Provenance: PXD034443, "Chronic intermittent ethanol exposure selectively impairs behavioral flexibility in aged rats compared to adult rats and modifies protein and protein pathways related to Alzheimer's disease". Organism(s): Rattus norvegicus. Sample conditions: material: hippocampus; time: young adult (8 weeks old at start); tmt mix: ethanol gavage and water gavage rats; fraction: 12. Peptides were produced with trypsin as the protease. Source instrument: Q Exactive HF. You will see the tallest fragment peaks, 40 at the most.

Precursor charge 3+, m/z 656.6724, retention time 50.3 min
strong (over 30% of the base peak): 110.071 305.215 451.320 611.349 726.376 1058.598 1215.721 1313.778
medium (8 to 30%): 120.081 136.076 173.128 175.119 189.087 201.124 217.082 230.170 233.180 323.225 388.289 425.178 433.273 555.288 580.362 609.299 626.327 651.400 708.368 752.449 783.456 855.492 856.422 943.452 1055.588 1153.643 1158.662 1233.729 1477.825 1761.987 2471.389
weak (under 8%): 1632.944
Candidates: {"LAQQNAVTSLSEDC[+57.0215]K[+304.2071]": "very likely"}
PTMs: carbamidomethylation on C14 and a TMTpro tag on K15
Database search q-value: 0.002
From protein: Protein-tyrosine kinase 2-beta (Ptk2b, P70600)
Protein positions: 959-973
Observed mass: 1966.995 Da
Annotation: 305.22 (intact tag) | 451.32 (y1) | 555.29 (b5) | 609.30 (b6-NH3) | 611.35 (y2) | 626.33 (b6) | 708.37 (b7-NH3) | 726.38 (y3)